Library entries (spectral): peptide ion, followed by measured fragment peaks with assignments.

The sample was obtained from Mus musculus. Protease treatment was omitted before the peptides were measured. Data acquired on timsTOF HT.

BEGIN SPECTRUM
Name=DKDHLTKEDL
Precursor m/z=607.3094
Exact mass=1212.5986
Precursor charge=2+
          mz    Intensity   assignment
======================================
    983.4769          535
    970.4871          478           y8
    682.1075          500
    677.8606          740
    670.3709          528
    663.4001          478
    609.3090          999
    609.2957          535           b5
    605.3199          570           y5
    599.3233          506
    598.7949          595 precursor-NH3^2
    598.3126          942 precursor-H2O^2
    587.8135          620
    582.4597          482
    578.7775          542
    578.3222          485
    577.9287          652
    572.7547          521
    561.9855          832
    550.7607          755
    549.7987          956         y9^2
    543.2509          485
    542.2964          538
    542.2596          772
    541.7583          503         b9^2
    540.2976          545
    539.7729          535
    535.9980          577
    534.2693          496
    521.2669          496
    499.7272          755
    492.7620          584
    484.2444          669         b8^2
    483.7672          584
    470.7502          577
    470.2455          517
    420.2068          489
    411.2098          475     b7-NH3^2
    385.2963          489
    376.1714          882           y3
END SPECTRUM
Chance of being right: 0.98